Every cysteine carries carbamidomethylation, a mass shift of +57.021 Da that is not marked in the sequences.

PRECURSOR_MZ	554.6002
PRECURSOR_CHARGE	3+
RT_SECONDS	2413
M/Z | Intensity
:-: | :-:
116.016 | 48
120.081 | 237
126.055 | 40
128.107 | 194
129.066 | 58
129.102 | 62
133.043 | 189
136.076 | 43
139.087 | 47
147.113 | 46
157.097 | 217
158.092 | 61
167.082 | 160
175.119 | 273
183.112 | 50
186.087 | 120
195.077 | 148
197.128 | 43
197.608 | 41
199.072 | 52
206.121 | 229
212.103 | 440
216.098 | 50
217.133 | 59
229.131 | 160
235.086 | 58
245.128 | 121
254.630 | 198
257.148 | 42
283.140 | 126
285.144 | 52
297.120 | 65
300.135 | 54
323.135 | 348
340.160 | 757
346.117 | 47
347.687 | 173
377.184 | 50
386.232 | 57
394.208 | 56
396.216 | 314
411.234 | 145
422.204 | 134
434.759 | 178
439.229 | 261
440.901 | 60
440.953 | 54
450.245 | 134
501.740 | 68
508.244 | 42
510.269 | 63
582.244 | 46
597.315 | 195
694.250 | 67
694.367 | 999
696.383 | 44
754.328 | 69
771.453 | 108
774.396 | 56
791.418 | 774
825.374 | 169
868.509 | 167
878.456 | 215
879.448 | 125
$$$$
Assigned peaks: 175.119 [y1]; 450.245 [y3]; 597.315 [y4]; 694.367 [y5]; 347.687 [y5^2]; 791.418 [y6]; 396.216 [y6^2]; 878.456 [y7]; 212.103 [b2]; 340.160 [b3]; 439.229 [b4]; 158.092 [y1-17]; 774.396 [y6-17]; 195.077 [b2-17]; 323.135 [b3-17]; 422.204 [b4-17]; 411.234 [a4]; 186.087 [GQ internal]; 216.098 [QS internal]; 217.133 [PF-28 internal]; 245.128 [PF internal]; 346.117 [CGQ internal]; 120.081 [immonium F]; 133.043 [immonium C(cam)]
Assignment: (+26.02)-QGQVCGQSPPFQFR, 0.85; or other, 0.15
Monoisotopic mass: 1660.7780 Da
Matched intensity: 64%
Organism: Homo sapiens

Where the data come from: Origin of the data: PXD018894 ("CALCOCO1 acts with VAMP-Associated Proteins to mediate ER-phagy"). The sample material stems from Homo sapiens. Sample details: strain: Flp-In T-REx HEK293; material: cell lysate; genotype: stable expression of EGFP-CALCOCO1; treatment: bait: EGFP-CALCOCO1; extract: GFP immunoprecipitate. Proteins were digested with trypsin. Acquisition details: instrument Q Exactive, fragmentation HCD.